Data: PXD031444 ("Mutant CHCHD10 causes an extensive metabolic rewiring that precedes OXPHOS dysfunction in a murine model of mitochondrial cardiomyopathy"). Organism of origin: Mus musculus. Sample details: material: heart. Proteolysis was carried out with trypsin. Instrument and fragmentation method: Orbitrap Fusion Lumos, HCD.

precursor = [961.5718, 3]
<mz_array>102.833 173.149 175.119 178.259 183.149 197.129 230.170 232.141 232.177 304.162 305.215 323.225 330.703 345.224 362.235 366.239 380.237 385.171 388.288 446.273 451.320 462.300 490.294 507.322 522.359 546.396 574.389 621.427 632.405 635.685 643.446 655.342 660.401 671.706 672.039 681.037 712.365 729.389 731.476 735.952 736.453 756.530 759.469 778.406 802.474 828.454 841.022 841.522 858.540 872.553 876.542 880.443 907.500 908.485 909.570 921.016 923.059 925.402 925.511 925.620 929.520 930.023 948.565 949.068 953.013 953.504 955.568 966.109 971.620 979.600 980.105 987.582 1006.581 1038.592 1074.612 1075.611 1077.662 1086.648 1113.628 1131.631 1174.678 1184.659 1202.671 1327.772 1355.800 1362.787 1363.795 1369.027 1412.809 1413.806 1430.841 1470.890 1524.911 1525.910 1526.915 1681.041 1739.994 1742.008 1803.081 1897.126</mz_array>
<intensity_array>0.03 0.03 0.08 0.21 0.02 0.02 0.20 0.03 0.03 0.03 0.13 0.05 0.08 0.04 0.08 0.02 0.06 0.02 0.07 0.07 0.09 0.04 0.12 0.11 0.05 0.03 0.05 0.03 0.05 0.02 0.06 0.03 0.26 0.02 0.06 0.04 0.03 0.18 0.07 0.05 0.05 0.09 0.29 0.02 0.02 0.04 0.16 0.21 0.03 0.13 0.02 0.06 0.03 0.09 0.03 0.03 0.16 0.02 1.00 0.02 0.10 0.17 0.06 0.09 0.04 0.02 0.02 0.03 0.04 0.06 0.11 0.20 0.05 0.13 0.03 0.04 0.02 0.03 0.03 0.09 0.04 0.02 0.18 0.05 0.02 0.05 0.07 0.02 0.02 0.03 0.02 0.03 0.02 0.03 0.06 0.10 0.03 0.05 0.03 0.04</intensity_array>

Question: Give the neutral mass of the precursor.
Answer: By the relation M = (m/z − 1.00728) × 3, M is 2881.694 Da.

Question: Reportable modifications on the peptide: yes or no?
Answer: Yes, the following: a TMTpro tag on the N-terminus, acetylation on K3 and a TMTpro tag on K12.

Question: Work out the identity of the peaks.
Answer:
- y1, 175.12
- internal PV, 197.13
- y2, 232.14
- whole tag, 305.22
- b3++, 330.70
- y3, 345.22
- b1, 362.24
- b4++, 380.24
- internal GPET, 385.17
- y4, 446.27
- a2, 462.30
- b2, 490.29
- internal IK[+304.2071], 546.40
- a3, 632.41
- internal PIK[+304.2071], 643.45
- y6-NH3, 655.34
- b3, 660.40
- y7-NH3, 712.37
- y7, 729.39
- a4, 731.48
- y11++, 735.95
- y11++ M+1, 736.45
- internal PIK[+304.2071]I, 756.53
- b4, 759.47
- y8, 828.45
- y13++, 841.02
- y13++ M+1, 841.52
- b5, 872.55
- y14++, 876.54
- y9-H2O, 907.50
- y9-NH3, 908.49
- b12++, 923.06
- y9, 925.51
- y16++, 948.57
- y16++ M+1, 949.07
- parent-H2O+++, 955.57
- b13++, 979.60
- b13++ M+1, 980.11
- b6, 987.58
- y10, 1038.59
- b7, 1074.61
- b7 M+1, 1075.61
- b15++, 1077.66
- b8-H2O, 1113.63
- b8, 1131.63
- a9, 1174.68
- b9-H2O, 1184.66
- b9, 1202.67
- b11, 1412.81
- b11 M+1, 1413.81
- y11, 1470.89
- y13, 1681.04

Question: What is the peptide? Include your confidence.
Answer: [+304.2071]-GQK[+42.0106]VLDSGAPIK[+304.2071]IPVGPETLGR (probable)

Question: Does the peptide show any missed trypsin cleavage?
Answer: 1 (after K12).